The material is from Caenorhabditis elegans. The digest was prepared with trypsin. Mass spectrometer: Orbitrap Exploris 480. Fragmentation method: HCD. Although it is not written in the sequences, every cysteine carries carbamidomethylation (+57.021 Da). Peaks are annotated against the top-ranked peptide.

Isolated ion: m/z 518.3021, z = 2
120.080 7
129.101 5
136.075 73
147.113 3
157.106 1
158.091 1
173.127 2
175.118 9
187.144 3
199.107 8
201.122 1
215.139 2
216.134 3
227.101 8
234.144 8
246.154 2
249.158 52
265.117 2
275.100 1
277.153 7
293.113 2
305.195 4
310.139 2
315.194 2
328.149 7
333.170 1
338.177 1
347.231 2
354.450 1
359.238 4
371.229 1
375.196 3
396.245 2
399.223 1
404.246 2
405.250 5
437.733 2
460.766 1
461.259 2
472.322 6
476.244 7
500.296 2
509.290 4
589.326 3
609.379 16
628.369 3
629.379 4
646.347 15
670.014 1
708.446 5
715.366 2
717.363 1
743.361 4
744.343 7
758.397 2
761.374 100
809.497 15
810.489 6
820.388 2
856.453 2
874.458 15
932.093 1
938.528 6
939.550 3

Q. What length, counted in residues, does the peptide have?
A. It contains 9 residues.

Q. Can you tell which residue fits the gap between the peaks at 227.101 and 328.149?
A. The residue matching the gap of 101.048 is threonine (T), residue mass 101.048.

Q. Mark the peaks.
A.
175.118  y1
246.154  y2
359.238  y3
472.322  y4
609.379  y5
305.195  y5^2
708.446  y6
809.497  y7
405.250  y7^2
938.528  y8
227.101  b2
328.149  b3
157.106  y1-H2O
158.091  y1-NH3
396.245  y7-H2O^2
460.766  y8-H2O^2
461.259  y8-NH3^2
310.139  b3-H2O
199.107  a2
509.290  precursor-H2O^2

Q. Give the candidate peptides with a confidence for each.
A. PETVHLIAR, high, 99%